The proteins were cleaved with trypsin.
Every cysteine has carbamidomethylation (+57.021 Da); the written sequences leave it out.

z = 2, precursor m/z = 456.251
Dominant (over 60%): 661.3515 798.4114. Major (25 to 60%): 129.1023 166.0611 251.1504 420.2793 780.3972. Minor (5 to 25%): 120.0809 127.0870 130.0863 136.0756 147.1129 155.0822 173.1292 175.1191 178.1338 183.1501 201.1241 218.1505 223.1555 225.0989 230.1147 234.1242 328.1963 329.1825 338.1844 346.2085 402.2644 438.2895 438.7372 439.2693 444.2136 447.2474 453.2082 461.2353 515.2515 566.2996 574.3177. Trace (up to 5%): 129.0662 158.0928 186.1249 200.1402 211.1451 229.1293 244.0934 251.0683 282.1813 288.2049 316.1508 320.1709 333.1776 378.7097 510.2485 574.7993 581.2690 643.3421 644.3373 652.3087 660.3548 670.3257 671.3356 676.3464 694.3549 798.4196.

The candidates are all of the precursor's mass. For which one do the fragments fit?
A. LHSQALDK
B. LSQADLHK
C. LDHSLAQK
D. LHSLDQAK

LHSLDQAK, listed as D. Tally of matched b and y ions: 6 for A, 5 for B, 5 for C and 11 for D.

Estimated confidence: 0.99
Peak identities: 147.1129 y1, 218.1505 y2, 346.2085 y3, 461.2353 y4, 574.3177 y5, 661.3515 y6, 798.4114 y7, 251.1504 b2, 338.1844 b3, 566.2996 b5, 694.3549 b6, 129.1023 y1-H2O, 130.0863 y1-NH3, 200.1402 y2-H2O, 201.1241 y2-NH3, 328.1963 y3-H2O, 329.1825 y3-NH3, 444.2136 y4-NH3, 643.3421 y6-H2O, 780.3972 y7-H2O, 320.1709 b3-H2O, 676.3464 b6-H2O, 223.1555 a2, 447.2474 precursor-H2O++, 225.0989 int. HS, 244.0934 int. DQ, 316.1508 int. SLD, 453.2082 int. HSLD